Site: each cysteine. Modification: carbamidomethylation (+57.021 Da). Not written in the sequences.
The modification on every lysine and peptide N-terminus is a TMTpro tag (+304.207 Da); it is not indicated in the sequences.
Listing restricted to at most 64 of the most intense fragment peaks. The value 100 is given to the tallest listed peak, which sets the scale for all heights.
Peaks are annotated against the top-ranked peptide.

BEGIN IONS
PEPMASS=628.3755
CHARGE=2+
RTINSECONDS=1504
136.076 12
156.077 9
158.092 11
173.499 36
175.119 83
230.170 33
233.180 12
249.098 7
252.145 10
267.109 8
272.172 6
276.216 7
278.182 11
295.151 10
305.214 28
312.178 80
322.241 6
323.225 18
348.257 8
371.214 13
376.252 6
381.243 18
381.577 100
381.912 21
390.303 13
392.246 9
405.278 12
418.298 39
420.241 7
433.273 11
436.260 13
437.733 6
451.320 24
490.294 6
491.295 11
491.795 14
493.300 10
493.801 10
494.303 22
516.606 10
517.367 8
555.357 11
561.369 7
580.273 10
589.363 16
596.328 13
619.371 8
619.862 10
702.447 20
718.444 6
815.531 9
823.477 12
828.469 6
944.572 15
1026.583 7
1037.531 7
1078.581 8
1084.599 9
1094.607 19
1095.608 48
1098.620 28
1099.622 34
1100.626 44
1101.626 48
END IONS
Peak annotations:
ion	m/z
y1 +R	175.119
y2 +H	312.178
y7	823.477
b1 +Q	433.273
b2 +G	490.294
b3 +V	589.363
b4 +L	702.447
b5 +L	815.531
b6 +E	944.572
y1-NH3	158.092
y2-NH3	295.151
a1	405.278
a3	561.369
precursor-H2O++	619.371
precursor-NH3++	619.862
whole tag	305.214
Possible peptides: {"QGVLLEHR": "99%"}
PTMs: only the fixed ones
Chemical formula: C49[13C]7H95N15[15N]2O15
Precursor error: -0.4 ppm
Intensity explained: 29%
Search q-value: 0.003
Observed mass: 1254.736 Da
Residues whose order the peaks leave open: none

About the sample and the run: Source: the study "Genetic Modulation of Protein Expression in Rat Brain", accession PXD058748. This sample is of Rattus norvegicus origin. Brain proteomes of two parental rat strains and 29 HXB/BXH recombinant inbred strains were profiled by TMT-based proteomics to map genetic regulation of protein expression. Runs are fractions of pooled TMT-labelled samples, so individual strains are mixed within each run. Sample details: material: whole brain. Digestion protease: trypsin. The instrument was Orbitrap Fusion, and the fragmentation method was HCD.